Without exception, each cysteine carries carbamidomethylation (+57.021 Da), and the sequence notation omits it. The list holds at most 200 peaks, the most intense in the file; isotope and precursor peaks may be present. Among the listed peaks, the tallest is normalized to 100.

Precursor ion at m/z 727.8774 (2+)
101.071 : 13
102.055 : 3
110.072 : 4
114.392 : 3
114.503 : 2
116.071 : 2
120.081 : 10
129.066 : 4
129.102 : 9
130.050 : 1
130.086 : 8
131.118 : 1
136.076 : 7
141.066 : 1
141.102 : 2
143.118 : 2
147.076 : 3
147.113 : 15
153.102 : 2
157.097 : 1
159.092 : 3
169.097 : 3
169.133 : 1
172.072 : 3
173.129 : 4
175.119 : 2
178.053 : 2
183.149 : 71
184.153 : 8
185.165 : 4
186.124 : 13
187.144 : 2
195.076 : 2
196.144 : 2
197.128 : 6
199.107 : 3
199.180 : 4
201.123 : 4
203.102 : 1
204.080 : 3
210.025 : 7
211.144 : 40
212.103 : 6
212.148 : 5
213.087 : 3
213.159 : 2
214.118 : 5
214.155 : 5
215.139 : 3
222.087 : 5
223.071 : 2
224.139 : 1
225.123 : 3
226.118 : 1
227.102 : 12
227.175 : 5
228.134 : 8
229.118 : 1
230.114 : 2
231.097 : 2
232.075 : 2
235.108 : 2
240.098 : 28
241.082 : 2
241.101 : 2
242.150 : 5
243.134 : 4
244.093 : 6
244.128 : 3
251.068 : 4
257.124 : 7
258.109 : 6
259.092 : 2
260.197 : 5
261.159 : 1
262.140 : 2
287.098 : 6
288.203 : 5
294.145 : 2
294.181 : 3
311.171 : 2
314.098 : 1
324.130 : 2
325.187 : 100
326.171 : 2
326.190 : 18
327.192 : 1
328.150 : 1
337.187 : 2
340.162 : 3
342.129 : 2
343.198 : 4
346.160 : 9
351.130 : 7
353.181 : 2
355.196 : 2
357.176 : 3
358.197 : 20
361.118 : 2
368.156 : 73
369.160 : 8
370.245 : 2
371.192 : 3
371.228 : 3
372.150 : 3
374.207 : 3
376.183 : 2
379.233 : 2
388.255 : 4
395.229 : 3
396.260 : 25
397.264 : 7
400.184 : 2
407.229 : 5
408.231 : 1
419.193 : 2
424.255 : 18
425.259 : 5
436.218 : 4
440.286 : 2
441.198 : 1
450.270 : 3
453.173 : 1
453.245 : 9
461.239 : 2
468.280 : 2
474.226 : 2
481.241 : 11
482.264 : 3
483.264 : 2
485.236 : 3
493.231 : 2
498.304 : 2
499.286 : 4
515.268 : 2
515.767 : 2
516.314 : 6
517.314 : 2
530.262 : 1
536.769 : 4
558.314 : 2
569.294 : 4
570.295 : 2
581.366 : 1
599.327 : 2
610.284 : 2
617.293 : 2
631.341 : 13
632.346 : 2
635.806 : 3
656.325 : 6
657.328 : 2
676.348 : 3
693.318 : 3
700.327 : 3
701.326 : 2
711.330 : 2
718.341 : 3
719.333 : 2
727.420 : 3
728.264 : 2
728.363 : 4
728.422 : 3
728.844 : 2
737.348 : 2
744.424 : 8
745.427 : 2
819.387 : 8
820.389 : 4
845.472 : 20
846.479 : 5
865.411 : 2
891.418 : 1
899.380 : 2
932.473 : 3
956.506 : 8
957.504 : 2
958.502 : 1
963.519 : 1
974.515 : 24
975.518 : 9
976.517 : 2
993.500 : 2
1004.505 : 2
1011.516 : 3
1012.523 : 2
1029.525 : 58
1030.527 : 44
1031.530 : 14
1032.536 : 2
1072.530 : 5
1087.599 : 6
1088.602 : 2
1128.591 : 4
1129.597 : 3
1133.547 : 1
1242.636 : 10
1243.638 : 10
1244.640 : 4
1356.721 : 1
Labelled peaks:
m/z 147.113: y1
m/z 260.197: y2
m/z 388.255: y3
m/z 516.314: y4
m/z 631.341: y5
m/z 744.424: y6
m/z 845.472: y7
m/z 974.515: y8
m/z 1087.599: y9
m/z 240.098: b2
m/z 368.156: b3
m/z 481.241: b4
m/z 610.284: b5
m/z 711.330: b6
m/z 129.102: y1-H2O
m/z 130.086: y1-NH3
m/z 370.245: y3-H2O
m/z 371.228: y3-NH3
m/z 498.304: y4-H2O
m/z 499.286: y4-NH3
m/z 956.506: y8-H2O
m/z 599.327: y10-H2O^2+
m/z 222.087: b2-H2O
m/z 223.071: b2-NH3
m/z 351.130: b3-NH3
m/z 693.318: b6-H2O
m/z 212.103: a2
m/z 340.162: a3
m/z 453.245: a4
m/z 353.181: int(QIE-H2O)
m/z 357.176: int(LDQ)
m/z 371.192: int(QIE)
m/z 372.150: int(DQQ)
m/z 485.236: int(LDQQ)
m/z 101.071: Q immonium
m/z 102.055: E immonium
m/z 241.101: b2 13C
m/z 369.160: b3 13C
m/z 517.314: y4 13C
m/z 632.346: y5 13C
m/z 745.427: y6 13C
m/z 846.479: y7 13C
m/z 957.504: y8-H2O 13C
m/z 958.502: y8-H2O 13C2
m/z 975.518: y8 13C
m/z 976.517: y8 13C2
m/z 1088.602: y9 13C
Best hit: (pyro)-QQQIETLDQQLK
Certainty: secure
Formula: C62H103N17O23
Theoretical neutral mass: 1453.7413 Da
Precursor mass error: -0.7 ppm
Matched intensity: 29%
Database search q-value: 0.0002
Organism: Porites lobata
Stretches of unproven order: Q1-Q2

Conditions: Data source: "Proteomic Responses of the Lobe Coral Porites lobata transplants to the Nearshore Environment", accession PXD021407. The sample analysed here came from Porites lobata. Protease: trypsin. Fragmentation was carried out by HCD, with Q Exactive as the instrument.